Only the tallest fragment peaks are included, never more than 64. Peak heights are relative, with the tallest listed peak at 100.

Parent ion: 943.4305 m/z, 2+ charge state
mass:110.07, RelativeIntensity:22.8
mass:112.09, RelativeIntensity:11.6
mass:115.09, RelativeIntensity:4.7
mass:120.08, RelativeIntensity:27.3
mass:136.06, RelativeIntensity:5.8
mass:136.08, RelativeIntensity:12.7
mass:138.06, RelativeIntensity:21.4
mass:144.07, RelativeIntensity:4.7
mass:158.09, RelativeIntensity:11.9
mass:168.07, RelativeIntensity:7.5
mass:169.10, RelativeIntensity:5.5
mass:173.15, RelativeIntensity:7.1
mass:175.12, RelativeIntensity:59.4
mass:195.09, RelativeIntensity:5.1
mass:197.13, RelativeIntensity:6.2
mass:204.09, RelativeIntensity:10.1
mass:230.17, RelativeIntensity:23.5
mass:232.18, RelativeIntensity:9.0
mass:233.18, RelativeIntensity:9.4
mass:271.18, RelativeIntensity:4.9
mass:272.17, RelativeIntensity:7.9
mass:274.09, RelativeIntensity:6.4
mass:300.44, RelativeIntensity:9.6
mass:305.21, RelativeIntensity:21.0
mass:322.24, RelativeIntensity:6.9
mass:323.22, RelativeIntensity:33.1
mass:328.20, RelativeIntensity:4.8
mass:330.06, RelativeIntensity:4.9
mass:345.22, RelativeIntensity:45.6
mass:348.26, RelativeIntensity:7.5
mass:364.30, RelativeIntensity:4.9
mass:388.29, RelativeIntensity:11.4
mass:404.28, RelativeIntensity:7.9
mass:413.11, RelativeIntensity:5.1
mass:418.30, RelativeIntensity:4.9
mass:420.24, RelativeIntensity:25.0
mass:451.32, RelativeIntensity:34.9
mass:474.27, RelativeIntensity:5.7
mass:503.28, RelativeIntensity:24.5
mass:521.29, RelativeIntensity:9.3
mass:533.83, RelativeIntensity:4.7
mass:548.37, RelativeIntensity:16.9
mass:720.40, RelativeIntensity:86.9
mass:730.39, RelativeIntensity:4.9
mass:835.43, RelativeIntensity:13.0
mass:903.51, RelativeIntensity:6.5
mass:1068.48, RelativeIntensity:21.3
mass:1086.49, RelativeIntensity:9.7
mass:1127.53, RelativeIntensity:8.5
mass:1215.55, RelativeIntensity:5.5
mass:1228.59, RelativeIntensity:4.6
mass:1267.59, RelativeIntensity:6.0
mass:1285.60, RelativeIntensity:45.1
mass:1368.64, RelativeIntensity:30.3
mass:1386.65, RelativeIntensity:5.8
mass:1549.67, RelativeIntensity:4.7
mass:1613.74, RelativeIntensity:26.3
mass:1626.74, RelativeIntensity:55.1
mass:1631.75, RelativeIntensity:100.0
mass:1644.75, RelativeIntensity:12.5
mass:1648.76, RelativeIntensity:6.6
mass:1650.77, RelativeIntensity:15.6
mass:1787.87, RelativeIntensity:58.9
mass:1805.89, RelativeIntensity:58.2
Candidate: [TMTpro]-DT[Phospho]GTYEDFVEGLR [95%]; or [TMTpro]-DTGT[Phospho]YEDFVEGLR [5%]
Localization is not certain.
Chemical formula: C73[13C]7H122N17[15N]2O31P
Theoretical neutral mass: 1884.8467 Da
Precursor error: -0.1 ppm
Share of listed intensity explained: 41%
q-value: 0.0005
From protein: Myosin light chain 3 (MYL3, P08590)
Organism: Homo sapiens
Residues whose order the peaks leave open: Y5-E6, F8-V9, G11-L12
Assignments for the first candidate:
mass:110.07, RelativeIntensity:22.8, id:unknown
mass:112.09, RelativeIntensity:11.6, id:imm R-NH3
mass:115.09, RelativeIntensity:4.7, id:unknown
mass:120.08, RelativeIntensity:27.3, id:imm F
mass:136.06, RelativeIntensity:5.8, id:unknown
mass:136.08, RelativeIntensity:12.7, id:imm Y
mass:138.06, RelativeIntensity:21.4, id:unknown
mass:144.07, RelativeIntensity:4.7, id:unknown
mass:158.09, RelativeIntensity:11.9, id:y1-NH3
mass:168.07, RelativeIntensity:7.5, id:unknown
mass:169.10, RelativeIntensity:5.5, id:unknown
mass:173.15, RelativeIntensity:7.1, id:unknown
mass:175.12, RelativeIntensity:59.4, id:y1
mass:195.09, RelativeIntensity:5.1, id:unknown
mass:197.13, RelativeIntensity:6.2, id:unknown
mass:204.09, RelativeIntensity:10.1, id:unknown
mass:230.17, RelativeIntensity:23.5, id:unknown
mass:232.18, RelativeIntensity:9.0, id:unknown
mass:233.18, RelativeIntensity:9.4, id:unknown
mass:271.18, RelativeIntensity:4.9, id:y2-NH3
mass:272.17, RelativeIntensity:7.9, id:unknown
mass:274.09, RelativeIntensity:6.4, id:unknown
mass:300.44, RelativeIntensity:9.6, id:unknown
mass:305.21, RelativeIntensity:21.0, id:intact tag
mass:322.24, RelativeIntensity:6.9, id:unknown
mass:323.22, RelativeIntensity:33.1, id:unknown
mass:328.20, RelativeIntensity:4.8, id:y3-NH3
mass:330.06, RelativeIntensity:4.9, id:unknown
mass:345.22, RelativeIntensity:45.6, id:y3
mass:348.26, RelativeIntensity:7.5, id:unknown
mass:364.30, RelativeIntensity:4.9, id:unknown
mass:388.29, RelativeIntensity:11.4, id:unknown
mass:404.28, RelativeIntensity:7.9, id:unknown
mass:413.11, RelativeIntensity:5.1, id:unknown
mass:418.30, RelativeIntensity:4.9, id:unknown
mass:420.24, RelativeIntensity:25.0, id:b1
mass:451.32, RelativeIntensity:34.9, id:unknown
mass:474.27, RelativeIntensity:5.7, id:y4
mass:503.28, RelativeIntensity:24.5, id:b2-H3PO4
mass:521.29, RelativeIntensity:9.3, id:unknown
mass:533.83, RelativeIntensity:4.7, id:unknown
mass:548.37, RelativeIntensity:16.9, id:unknown
mass:720.40, RelativeIntensity:86.9, id:y6
mass:730.39, RelativeIntensity:4.9, id:unknown
mass:835.43, RelativeIntensity:13.0, id:y7
mass:903.51, RelativeIntensity:6.5, id:unknown
mass:1068.48, RelativeIntensity:21.3, id:b7-H3PO4
mass:1086.49, RelativeIntensity:9.7, id:unknown
mass:1127.53, RelativeIntensity:8.5, id:y9
mass:1215.55, RelativeIntensity:5.5, id:b8-H3PO4
mass:1228.59, RelativeIntensity:4.6, id:y10
mass:1267.59, RelativeIntensity:6.0, id:y11-H2O
mass:1285.60, RelativeIntensity:45.1, id:y11
mass:1368.64, RelativeIntensity:30.3, id:y12-H3PO4
mass:1386.65, RelativeIntensity:5.8, id:unknown
mass:1549.67, RelativeIntensity:4.7, id:unknown
mass:1613.74, RelativeIntensity:26.3, id:unknown
mass:1626.74, RelativeIntensity:55.1, id:unknown
mass:1631.75, RelativeIntensity:100.0, id:unknown
mass:1644.75, RelativeIntensity:12.5, id:unknown
mass:1648.76, RelativeIntensity:6.6, id:unknown
mass:1650.77, RelativeIntensity:15.6, id:unknown
mass:1787.87, RelativeIntensity:58.9, id:unknown
mass:1805.89, RelativeIntensity:58.2, id:unknown

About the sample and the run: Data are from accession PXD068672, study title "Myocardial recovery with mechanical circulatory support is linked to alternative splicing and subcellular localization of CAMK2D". The origin of the sample is Homo sapiens. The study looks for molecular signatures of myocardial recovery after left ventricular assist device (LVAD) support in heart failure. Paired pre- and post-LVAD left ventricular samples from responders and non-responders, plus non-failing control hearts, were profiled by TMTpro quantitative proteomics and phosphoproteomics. Recorded for this sample: material: left ventricular myocardium. Cleaved with trypsin. Measurements were performed with Q Exactive HF-X as the instrument. Multiply charged fragments may be listed at their singly charged m/z, since the data were charge-deconvoluted.